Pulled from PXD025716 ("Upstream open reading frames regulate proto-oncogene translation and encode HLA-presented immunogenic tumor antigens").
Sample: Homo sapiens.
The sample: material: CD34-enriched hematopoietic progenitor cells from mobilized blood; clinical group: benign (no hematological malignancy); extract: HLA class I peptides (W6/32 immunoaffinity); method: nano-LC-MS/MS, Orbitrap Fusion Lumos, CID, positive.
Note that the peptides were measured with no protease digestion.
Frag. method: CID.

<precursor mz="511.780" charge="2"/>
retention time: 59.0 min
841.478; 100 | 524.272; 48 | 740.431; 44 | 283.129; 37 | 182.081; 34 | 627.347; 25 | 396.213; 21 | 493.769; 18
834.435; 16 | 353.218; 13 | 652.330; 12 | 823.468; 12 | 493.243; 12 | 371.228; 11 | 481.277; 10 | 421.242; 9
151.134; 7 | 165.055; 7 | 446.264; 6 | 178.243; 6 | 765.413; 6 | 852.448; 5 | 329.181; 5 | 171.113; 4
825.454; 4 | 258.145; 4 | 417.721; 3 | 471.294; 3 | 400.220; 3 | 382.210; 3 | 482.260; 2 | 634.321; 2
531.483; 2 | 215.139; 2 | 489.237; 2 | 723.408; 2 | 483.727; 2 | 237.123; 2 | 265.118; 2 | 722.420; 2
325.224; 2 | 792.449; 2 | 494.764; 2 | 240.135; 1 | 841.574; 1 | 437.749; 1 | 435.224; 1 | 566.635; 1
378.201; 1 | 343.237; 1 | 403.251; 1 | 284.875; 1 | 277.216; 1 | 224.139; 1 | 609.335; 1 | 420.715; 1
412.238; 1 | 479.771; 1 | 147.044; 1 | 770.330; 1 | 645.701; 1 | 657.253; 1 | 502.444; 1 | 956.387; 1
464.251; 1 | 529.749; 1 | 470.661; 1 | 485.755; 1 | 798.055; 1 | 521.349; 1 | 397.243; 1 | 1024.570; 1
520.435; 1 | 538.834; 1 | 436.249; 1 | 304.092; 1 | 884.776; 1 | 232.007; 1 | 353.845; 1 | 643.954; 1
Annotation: 182.08 is y1; 283.13 is y2; 396.21 is y3; 524.27 is y4; 652.33 is y5; 765.41 is y6; 852.45 is y7; 171.11 is b2; 258.15 is b3; 371.23 is b4; 627.35 is b6; 740.43 is b7; 841.48 is b8; 265.12 is y2-H2O; 378.20 is y3-H2O; 634.32 is y5-H2O; 834.44 is y7-H2O; 240.14 is b3-H2O; 353.22 is b4-H2O; 481.28 is b5-H2O; 482.26 is b5-NH3; 609.34 is b6-H2O; 722.42 is b7-H2O; 723.41 is b7-NH3; 823.47 is b8-H2O; 215.14 is LT internal; 329.18 is SLQ internal
Plausible peptides:
- AVSLQQLTY (99%)
Modifications: none
Formula: C46H75N11O15
Calculated mass: 1021.5444 Da
Bond coverage: 7 of 8
From protein: Poly(A) RNA polymerase GLD2 (TENT2, Q6PIY7)
Protein positions: 50-58
Protein's organism: Homo sapiens
Precursor neutral mass: 1021.545 Da